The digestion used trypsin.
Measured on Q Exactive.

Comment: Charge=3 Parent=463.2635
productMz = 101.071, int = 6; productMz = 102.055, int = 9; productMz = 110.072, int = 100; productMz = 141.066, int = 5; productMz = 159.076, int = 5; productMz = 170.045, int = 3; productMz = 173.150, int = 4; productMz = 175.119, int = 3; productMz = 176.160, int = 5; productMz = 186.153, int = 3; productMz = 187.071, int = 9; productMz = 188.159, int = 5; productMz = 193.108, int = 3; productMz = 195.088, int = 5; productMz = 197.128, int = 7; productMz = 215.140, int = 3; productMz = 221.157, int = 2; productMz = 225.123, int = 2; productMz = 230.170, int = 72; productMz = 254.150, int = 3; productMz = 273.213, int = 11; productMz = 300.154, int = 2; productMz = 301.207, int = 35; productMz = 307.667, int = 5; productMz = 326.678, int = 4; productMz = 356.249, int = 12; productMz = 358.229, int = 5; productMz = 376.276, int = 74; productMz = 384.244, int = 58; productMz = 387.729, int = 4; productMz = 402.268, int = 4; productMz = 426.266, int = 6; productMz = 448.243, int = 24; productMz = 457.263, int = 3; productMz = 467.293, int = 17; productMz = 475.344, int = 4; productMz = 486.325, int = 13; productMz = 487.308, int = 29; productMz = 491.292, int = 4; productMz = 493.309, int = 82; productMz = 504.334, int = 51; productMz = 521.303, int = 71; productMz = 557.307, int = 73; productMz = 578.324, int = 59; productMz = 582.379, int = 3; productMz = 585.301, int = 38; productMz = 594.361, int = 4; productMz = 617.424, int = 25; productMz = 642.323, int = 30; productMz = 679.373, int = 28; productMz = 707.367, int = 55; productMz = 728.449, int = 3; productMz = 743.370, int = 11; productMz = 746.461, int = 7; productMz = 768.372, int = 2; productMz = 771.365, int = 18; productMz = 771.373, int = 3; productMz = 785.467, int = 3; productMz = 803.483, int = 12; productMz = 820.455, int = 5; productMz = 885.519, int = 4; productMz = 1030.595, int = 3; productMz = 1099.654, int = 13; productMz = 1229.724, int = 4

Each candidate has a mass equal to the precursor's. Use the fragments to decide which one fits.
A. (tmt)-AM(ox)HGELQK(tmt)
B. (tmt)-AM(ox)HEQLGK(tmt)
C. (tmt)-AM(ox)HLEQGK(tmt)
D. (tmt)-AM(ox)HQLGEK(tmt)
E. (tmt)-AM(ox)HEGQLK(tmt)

Answer: A
Matched b and y ions per candidate: 10 for A, 5 for B, 5 for C, 5 for D and 7 for E.

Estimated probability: 0.99
Ion assignments: Imm-Q (101.071), Imm-E (102.055), Imm-H (110.072), internal GE-CO (159.076), internal GE (187.071), internal HG (195.088), intact tag (230.170), a1 (273.213), internal GEL (300.154), b1 (301.207), y1 (376.276), b2-CH4SO (384.244), b2 (448.243), precursor-H2O 3+ (457.263), y2-H2O (486.325), y2-NH3 (487.308), y2 (504.334), b3-CH4SO (521.303), a3 (557.307), b4-CH4SO (578.324), b3 (585.301), y3 (617.424), b4 (642.323), b5-CH4SO (707.367), y4-H2O (728.449), a5 (743.370), y4 (746.461), b5 (771.365), y5-H2O (785.467), y5 (803.483), b6-CH4SO (820.455)